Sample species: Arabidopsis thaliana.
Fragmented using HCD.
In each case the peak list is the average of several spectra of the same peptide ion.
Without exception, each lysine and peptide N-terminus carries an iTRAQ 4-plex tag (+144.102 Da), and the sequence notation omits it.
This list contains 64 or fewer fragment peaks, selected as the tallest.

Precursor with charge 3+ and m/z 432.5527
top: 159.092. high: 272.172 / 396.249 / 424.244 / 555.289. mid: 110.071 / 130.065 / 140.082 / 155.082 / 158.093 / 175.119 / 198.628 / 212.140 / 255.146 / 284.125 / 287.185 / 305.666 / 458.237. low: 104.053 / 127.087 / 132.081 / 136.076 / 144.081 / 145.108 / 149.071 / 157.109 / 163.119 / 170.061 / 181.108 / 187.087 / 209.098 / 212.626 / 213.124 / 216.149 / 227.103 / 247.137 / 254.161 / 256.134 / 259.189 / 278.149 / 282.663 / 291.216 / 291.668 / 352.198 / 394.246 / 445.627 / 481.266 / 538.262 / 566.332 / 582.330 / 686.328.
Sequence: AAHWMPGEPR
Reliability: secure
Other candidates: none
PTMs: only the fixed ones | Calculated mass: 1294.6363 Da | Organism: Arabidopsis thaliana | Order taken from the database: G7-E8
Matched peaks: 104.053 [immonium M], 110.071 [immonium H], 127.087 [internal-PG-CO], 145.108 [whole tag], 155.082 [internal-PG], 157.109 [y1-H2O], 158.093 [y1-NH3], 159.092 [immonium W], 175.119 [y1], 212.626 [b3++], 213.124 [b3++ 13C], 216.149 [b1], 227.103 [internal-EP], 254.161 [y2-H2O], 255.146 [y2-NH3], 259.189 [a2], 272.172 [y2], 278.149 [y5++], 284.125 [internal-PGE], 287.185 [b2], 305.666 [b4++], 396.249 [a3], 424.244 [b3], 458.237 [y4], 538.262 [y5-NH3], 555.289 [y5], 686.328 [y6]